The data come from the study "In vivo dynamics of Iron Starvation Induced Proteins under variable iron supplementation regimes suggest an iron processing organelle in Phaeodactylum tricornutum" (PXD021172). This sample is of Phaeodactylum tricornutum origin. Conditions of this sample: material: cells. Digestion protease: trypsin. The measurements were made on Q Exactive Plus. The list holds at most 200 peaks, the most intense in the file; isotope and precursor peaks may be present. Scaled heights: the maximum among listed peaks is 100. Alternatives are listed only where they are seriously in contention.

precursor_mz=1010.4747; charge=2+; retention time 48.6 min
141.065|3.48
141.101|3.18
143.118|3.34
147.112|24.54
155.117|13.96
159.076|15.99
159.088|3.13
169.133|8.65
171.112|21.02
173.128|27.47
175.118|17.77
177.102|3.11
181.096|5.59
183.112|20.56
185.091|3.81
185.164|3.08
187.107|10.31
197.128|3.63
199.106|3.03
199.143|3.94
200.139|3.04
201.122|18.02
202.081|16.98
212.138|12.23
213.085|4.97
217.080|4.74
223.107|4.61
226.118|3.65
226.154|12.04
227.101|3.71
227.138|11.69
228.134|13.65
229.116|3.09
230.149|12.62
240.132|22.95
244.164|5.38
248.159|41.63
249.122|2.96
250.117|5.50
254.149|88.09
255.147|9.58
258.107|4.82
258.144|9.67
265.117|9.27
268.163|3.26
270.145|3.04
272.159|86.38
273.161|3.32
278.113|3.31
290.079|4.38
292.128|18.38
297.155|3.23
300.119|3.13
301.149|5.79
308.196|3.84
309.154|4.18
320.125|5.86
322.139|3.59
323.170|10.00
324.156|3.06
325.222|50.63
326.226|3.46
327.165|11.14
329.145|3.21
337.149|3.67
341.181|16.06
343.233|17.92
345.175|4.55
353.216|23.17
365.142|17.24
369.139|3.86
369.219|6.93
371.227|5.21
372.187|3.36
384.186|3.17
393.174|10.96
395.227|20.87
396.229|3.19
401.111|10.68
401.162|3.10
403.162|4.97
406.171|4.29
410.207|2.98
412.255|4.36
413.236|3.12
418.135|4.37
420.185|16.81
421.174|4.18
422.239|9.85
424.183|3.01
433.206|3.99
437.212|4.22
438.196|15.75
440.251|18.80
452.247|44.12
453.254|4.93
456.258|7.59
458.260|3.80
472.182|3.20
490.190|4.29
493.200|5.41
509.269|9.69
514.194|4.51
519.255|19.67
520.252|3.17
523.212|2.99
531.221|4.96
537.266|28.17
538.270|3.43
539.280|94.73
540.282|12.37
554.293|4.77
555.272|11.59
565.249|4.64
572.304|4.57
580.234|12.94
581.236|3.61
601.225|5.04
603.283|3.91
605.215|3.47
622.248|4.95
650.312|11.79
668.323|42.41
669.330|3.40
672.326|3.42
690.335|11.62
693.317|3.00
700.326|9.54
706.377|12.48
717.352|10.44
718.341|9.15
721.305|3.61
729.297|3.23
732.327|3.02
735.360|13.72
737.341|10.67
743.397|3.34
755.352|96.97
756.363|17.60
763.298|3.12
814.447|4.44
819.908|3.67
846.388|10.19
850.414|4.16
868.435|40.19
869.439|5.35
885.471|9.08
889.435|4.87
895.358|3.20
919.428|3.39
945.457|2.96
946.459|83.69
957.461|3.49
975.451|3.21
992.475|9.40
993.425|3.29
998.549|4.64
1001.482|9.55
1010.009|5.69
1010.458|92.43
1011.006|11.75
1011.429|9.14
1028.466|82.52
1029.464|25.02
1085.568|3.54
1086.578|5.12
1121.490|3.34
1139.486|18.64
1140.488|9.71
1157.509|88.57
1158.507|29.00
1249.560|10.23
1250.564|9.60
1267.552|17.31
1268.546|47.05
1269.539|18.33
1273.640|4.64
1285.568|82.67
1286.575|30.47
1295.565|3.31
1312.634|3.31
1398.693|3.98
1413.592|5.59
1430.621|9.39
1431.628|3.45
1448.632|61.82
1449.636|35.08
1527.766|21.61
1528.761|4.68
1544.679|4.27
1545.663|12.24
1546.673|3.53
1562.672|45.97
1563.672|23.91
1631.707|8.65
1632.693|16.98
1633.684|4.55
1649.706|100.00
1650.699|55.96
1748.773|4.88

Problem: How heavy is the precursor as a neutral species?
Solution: Taking the proton mass 1.00728 off the m/z and then multiplying by 2 gives 2018.935 Da.

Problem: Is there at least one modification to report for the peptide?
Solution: Modified: yes (carbamidomethylation on C10).

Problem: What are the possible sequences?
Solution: LGTVSNYQEC(+57.02)LSESGFTK (confident, 99%)

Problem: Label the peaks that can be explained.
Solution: y14 (1649.706), y7 (755.352), y5 (539.280), y10 (1157.509), b3-18 (254.149), b3 (272.159), y11 (1285.568), y9 (1028.466), y12 (1448.632), y14 isotope (1650.699), y11-17 (1268.546), y13 (1562.672), y4 (452.247), y6 (668.323), y2 (248.159), y8 (868.435), y12 isotope (1449.636), y11 isotope (1286.575), y10 isotope (1158.507), int(TV-28) (173.128), y9 isotope (1029.464), y1 (147.112), y13 isotope (1563.672), b4-18 (353.216), int(GTV-18) (240.132), b2 (171.112), y3 (395.227), int(TV-18) (183.112), b5-18 (440.251), int(YQ) (292.128), y11-17 isotope (1269.539), int(TV) (201.122), a4 (343.233), y11-18 (1267.552), int(SNY) (365.142), int(SN) (202.081), int(GT) (159.076), b7 (735.360), y2-18 (230.149), y5 isotope (540.282), y6-18 (650.312), b6-17 (555.272), int(SGFT) (393.174), y7-18 (737.341), b7-18 (717.352), int(VS) (187.107), b8-17 (846.388), int(GTV) (258.144), y12-18 (1430.621), b7-17 (718.341), y14-18 (1631.707), int(VSN) (301.149), int(NY-28) (250.117), int(SNYQ) (493.200), a3 (244.164), y8 isotope (869.439), b4 (371.227), int(EC(+57.02)L) (403.162), int(QEC(+57.02)L) (531.221), y4 isotope (453.254), y15 (1748.773), int(QE) (258.107), b6-18 (554.293), int(SE) (217.080), b6 (572.304), int(GTVS) (345.175), int(EC(+57.02)) (290.079), int(QEC(+57.02)) (418.135), int(NYQ) (406.171), b5 (458.260), int(GT-18) (141.065), y12-18 isotope (1431.628), y6 isotope (669.330), a2 (143.118), b3 isotope (273.161), int(NY) (278.113), y3 isotope (396.229), int(FT) (249.122)

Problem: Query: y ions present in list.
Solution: y1, y2, y3, y4, y5, y6, y7, y8, y9, y10, y11, y12, y13, y14 and y15.

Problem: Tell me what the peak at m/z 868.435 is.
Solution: At m/z 868.435: y8, corresponding to the last 8 residues (LSESGFTK), charge 1+.